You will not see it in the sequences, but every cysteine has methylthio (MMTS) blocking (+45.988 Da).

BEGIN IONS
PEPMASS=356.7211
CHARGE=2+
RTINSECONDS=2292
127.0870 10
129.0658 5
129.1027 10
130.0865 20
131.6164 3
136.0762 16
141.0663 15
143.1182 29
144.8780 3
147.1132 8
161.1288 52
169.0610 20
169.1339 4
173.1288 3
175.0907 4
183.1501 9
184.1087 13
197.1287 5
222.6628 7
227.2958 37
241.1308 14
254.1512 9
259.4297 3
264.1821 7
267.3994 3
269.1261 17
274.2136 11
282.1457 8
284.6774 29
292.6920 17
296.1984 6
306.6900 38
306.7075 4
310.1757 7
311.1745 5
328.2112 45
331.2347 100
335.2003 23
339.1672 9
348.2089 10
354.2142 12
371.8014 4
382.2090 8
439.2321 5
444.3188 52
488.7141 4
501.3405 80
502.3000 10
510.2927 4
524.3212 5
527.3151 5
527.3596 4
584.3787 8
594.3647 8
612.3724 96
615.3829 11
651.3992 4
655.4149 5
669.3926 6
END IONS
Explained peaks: y1-H2O 129.1027, y1-NH3 130.0865, y1 147.1132, y4++ 222.6628, a3 241.1308, b3 269.1261, y6++ 328.2112, y3 331.2347, precursor-NH3++ 348.2089, a4 354.2142, b4 382.2090, y4 444.3188, y6 655.4149
Proposed peptide: GNPLALK, tentative, 40%; alternatively GNPLAIK, doubtful, 5%
I/L variants: identical fragment masses.
Observed mass: 711.428 Da

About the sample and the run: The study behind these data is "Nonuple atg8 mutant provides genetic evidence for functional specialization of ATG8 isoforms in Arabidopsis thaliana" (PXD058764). The biological material was derived from Arabidopsis thaliana. Recorded for this sample: strain: Col-0; material: seedlings, 7-day-old; extract: streptavidin pull-down of biotinylated proteins, on-bead trypsin digest. Protease: trypsin. MS2 spectra: HCD, acquired on Orbitrap Exploris 480.